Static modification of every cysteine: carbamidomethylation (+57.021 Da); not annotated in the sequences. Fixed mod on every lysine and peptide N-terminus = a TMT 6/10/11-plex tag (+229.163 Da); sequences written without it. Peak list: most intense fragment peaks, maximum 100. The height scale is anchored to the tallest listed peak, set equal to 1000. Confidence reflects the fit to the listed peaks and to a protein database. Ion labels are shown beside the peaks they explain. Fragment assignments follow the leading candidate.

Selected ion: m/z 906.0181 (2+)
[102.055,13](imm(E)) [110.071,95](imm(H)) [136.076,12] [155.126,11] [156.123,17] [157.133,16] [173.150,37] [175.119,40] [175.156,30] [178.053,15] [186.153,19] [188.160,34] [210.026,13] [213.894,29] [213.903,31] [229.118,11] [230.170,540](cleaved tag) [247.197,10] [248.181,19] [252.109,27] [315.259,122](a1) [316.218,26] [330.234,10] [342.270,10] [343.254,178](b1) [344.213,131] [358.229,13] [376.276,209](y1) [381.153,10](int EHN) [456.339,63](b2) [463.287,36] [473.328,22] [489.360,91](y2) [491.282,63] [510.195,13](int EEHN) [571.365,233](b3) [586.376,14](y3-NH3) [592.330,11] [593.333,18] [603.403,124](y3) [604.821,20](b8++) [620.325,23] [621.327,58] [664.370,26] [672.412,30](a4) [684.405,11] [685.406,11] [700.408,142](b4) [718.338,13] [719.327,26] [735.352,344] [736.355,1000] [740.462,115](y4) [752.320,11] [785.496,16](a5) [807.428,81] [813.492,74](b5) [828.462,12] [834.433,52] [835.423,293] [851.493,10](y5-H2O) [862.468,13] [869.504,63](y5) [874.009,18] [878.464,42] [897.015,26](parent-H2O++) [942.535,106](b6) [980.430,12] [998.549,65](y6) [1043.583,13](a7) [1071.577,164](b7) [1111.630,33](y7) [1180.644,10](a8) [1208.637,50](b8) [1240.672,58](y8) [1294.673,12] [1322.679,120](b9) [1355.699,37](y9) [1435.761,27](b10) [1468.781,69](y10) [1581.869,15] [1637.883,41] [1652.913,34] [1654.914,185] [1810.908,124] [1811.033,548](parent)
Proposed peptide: ILDEIEEHNIK [0.99]
PTMs: only the fixed ones; Molecular formula: C75[13C]8H137N17[15N]2O25; Calculated monoisotopic mass: 1810.0242 Da; Backbone bonds with an ion: 10 of 10; Precursor neutral mass: 1810.022 Da; Order not fixed by the main ion series: none

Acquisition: Sample: Homo sapiens. Sample conditions: material: esophageal biopsy; multiplexed: Barrett's esophagus, paired adjacent normal and non-Barrett's control biopsies. Protein cleavage by trypsin. Analysis was carried out on Q Exactive HF-X. Fragment peaks have been charge-reduced to 1+ wherever their charge could be determined.